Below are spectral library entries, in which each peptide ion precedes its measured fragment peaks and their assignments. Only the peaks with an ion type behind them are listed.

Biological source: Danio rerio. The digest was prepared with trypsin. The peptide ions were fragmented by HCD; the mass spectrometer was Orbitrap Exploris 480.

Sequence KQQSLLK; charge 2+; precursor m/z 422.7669
129.102 -> 100 = y1-H2O
130.086 -> 27 = y1-NH3
147.113 -> 49 = y1
240.134 -> 6 = b2-NH3
260.197 -> 10 = y2
414.257 -> 17 = precursor-NH3++
455.227 -> 4 = b4-NH3
460.314 -> 5 = y4
472.254 -> 4 = b4
567.323 -> 6 = b5-H2O
568.311 -> 6 = b5-NH3
570.355 -> 5 = y5-H2O
571.348 -> 5 = y5-NH3
585.339 -> 13 = b5
588.373 -> 13 = y5
698.425 -> 13 = b6
699.408 -> 17 = y6-NH3
716.436 -> 25 = y6
Confidence: 0.99

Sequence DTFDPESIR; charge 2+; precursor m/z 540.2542
120.081 -> 46 = imm F
173.129 -> 2 = internal-SI-CO
175.120 -> 6 = y1
189.087 -> 25 = a2
199.072 -> 5 = b2-H2O
201.124 -> 3 = internal-SI
217.082 -> 15 = b2
227.103 -> 2 = internal-PE
235.108 -> 5 = internal-FD-CO
263.104 -> 7 = internal-FD
288.204 -> 2 = y2
301.171 -> 12 = y5++
336.157 -> 8 = a3
346.139 -> 4 = b3-H2O
375.236 -> 9 = y3
461.171 -> 2 = b4-H2O
504.276 -> 5 = y4
583.320 -> 2 = y5-H2O
584.309 -> 3 = y5-NH3
601.331 -> 100 = y5
716.357 -> 16 = y6
863.427 -> 14 = y7
Confidence: 0.99

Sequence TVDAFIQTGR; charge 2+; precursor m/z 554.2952
120.081 -> 19 = imm F
173.129 -> 96 = a2
175.119 -> 5 = y1
183.113 -> 11 = b2-H2O
201.124 -> 25 = b2
316.152 -> 14 = b3
333.190 -> 5 = y3
334.139 -> 4 = internal-DAF
387.190 -> 5 = b4
444.219 -> 3 = y4-NH3
461.247 -> 13 = y4
574.333 -> 24 = y5
721.402 -> 30 = y6
792.435 -> 24 = y7
889.465 -> 4 = y8-H2O
907.463 -> 100 = y8
Confidence: 0.99

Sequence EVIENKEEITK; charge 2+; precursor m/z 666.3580
129.102 -> 27 = y1-H2O
130.086 -> 17 = y1-NH3
147.113 -> 33 = y1
201.124 -> 100 = a2
211.108 -> 13 = b2-H2O
215.139 -> 8 = internal-IT
229.119 -> 57 = b2
230.151 -> 7 = y2-H2O
243.134 -> 12 = internal-IE
248.161 -> 39 = y2
324.193 -> 9 = b3-H2O
342.203 -> 8 = b3
361.245 -> 8 = y3
372.186 -> 6 = internal-ENK
431.237 -> 7 = y7++
486.755 -> 12 = y8-H2O++
490.288 -> 12 = y4
495.760 -> 9 = y8++
500.272 -> 4 = internal-KEEI
552.303 -> 35 = y9++
601.319 -> 4 = y5-H2O
601.837 -> 8 = y10++
602.339 -> 9 = y10++ iso1
619.331 -> 18 = y5
657.352 -> 29 = precursor-H2O++
657.853 -> 32 = precursor-H2O++ iso1
747.424 -> 15 = y6
824.412 -> 6 = b7-H2O
842.428 -> 5 = b7
861.468 -> 38 = y7
953.463 -> 9 = b8-H2O
971.470 -> 11 = b8
990.512 -> 57 = y8
1084.562 -> 4 = b9
1085.567 -> 5 = b9 iso1
1086.565 -> 6 = y9-NH3
1103.597 -> 43 = y9
Confidence: 0.99

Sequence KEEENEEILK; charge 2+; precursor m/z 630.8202
129.102 -> 100 = y1-H2O
130.086 -> 23 = y1-NH3
147.113 -> 57 = y1
240.134 -> 15 = b2-H2O
242.187 -> 11 = y2-H2O
258.146 -> 5 = b2
260.197 -> 80 = y2
372.177 -> 86 = internal-EEI
373.137 -> 6 = internal-EEN
373.282 -> 12 = y3
485.261 -> 17 = internal-EEIL
502.326 -> 9 = y4
613.362 -> 12 = y5-H2O
621.810 -> 7 = precursor-H2O++
622.306 -> 25 = precursor-NH3++
742.287 -> 5 = b6-NH3
745.412 -> 11 = y6
759.315 -> 12 = b6
871.333 -> 11 = b7-NH3
874.456 -> 13 = y7
888.359 -> 36 = b7
1001.443 -> 36 = b8
1003.494 -> 40 = y8
1114.526 -> 20 = b9
1132.540 -> 47 = y9
Confidence: 0.99